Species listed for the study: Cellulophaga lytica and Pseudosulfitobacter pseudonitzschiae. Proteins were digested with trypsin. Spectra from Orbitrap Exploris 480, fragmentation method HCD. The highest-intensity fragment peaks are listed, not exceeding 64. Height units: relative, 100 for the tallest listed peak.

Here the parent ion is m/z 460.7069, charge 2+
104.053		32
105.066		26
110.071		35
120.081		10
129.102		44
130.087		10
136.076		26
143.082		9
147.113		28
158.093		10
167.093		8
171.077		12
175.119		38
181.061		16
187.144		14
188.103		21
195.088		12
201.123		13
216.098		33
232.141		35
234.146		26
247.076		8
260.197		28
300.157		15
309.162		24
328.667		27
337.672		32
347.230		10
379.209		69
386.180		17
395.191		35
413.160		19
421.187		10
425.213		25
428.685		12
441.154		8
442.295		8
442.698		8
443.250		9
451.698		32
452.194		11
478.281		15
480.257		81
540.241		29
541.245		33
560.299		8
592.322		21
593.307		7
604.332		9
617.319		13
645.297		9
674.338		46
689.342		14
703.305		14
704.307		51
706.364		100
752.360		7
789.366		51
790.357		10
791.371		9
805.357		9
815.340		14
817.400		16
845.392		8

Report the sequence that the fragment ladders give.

Precursor m/z = 460.7069, charge = 2+, neutral mass = 919.399 Da.

Reading the y ions from the C-terminus, with water plus a proton (19.018) as the start:
y1 175.119: +156.101 = R
y2 232.141: +57.022 = G
y3 379.209: +147.068 = F
y4 480.257: +101.048 = T
y5 617.319: +137.062 = H
y6 674.338: +57.019 = G
y7 789.366: +115.028 = D
Difference between MH+ and the last y ion: 131.04 = M

Reading from the N-terminal end, the b series starts at a proton (1.007):
b2 247.076: +246.069 = a gap, perhaps D + M
b4 441.154: +194.078 = a gap, perhaps G + H

The peptide that matches is MDGHTFGR, with a calculated mass of 919.397 Da.

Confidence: confident
Matched peaks: 480.257: y4 | 379.209: y3 | 789.366: y7 | 674.338: y6 | 175.119: y1 | 110.071: H immonium | 232.141: y2 | 395.191: y7(2+) | 104.053: M immonium | 451.698: p-18(2+) | 337.672: y6(2+) | 328.667: y6-18(2+) | 309.162: y5(2+) | 413.160: a4 | 386.180: y7-18(2+) | 300.157: y5-18(2+) | 617.319: y5 | 195.088: internal GH | 452.194: p-17(2+) | 120.081: F immonium | 158.093: y1-17 | 441.154: b4 | 247.076: b2 | 167.093: internal GH-28